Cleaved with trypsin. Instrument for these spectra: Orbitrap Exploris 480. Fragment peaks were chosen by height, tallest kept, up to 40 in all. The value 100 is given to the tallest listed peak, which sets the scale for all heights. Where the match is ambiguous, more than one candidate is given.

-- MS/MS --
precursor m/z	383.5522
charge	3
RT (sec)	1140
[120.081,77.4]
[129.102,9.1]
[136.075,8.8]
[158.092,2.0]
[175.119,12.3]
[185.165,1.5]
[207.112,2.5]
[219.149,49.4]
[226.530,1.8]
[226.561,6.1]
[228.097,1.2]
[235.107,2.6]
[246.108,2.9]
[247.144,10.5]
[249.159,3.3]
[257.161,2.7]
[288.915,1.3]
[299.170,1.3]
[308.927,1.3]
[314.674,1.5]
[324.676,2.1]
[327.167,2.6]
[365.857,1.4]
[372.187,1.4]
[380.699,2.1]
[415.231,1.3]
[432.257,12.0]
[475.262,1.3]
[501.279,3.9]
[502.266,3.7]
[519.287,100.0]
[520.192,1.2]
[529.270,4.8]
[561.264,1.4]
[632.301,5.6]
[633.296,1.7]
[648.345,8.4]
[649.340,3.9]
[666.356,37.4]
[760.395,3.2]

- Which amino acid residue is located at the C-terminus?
  R = arginine.

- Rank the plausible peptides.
  #1 KAGDYIVLNR (0.95)

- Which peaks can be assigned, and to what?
  y1: 175.119
y8++: 475.262
b3: 257.161
b4: 372.187
b6: 648.345
b6++: 324.676
y1-NH3: 158.092
y9-NH3++: 502.266
b3-H2O++: 120.081
imm Y: 136.075

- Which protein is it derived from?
  glutamine--tRNA ligase (DAEQUDRAFT_749292, A0A165SV77, Daedalea quercina), residues 823 to 832.

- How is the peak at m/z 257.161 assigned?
  Ion: b3. m/z: 257.161. Corresponds to the first 3 residues (KAG), charge 1+.